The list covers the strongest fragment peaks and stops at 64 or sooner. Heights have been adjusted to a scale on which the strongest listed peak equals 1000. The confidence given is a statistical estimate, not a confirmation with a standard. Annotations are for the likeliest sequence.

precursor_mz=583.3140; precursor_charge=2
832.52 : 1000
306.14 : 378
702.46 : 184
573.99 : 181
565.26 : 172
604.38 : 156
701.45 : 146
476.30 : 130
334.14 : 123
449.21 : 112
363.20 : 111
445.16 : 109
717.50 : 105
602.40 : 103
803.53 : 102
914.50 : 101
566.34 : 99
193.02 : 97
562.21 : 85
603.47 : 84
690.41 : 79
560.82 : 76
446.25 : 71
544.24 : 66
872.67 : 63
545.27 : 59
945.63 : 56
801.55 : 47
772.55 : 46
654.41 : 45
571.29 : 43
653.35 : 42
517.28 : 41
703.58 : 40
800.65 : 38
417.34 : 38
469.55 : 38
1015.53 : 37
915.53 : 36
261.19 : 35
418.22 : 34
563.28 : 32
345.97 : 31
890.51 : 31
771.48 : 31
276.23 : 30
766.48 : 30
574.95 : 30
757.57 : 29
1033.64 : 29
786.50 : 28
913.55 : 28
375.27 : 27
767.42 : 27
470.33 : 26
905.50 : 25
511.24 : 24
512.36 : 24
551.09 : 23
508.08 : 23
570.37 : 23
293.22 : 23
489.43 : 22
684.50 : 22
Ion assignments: 276.23 y(2) +TR; 363.20 y(3) +S; 476.30 y(4) +L; 604.38 y(5) +Q; 717.50 y(6) +L; 832.52 y(7) +D; 945.63 y(8) +I; 334.14 b(2) +[+57.0215]-YI; 449.21 b(3) +D; 562.21 b(4) +L; 690.41 b(5) +Q; 803.53 b(6) +L; 890.51 b(7) +S; 544.24 b(4)-H2O; 786.50 b(6)-NH3; 193.02 a(1); 306.14 a(2); 563.28 b(4) iso1
Candidate: [+57.0215]-YIDLQLSTR
Confidence: medium
Precursor neutral mass: 1164.613 Da

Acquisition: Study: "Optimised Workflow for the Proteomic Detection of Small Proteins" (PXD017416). The sample is from Bacillus subtilis subsp. subtilis str. 168. Proteins were proteolysed with trypsin. Fragmentation method: CID. Fragment masses are of low resolution, good to about 0.5 m/z.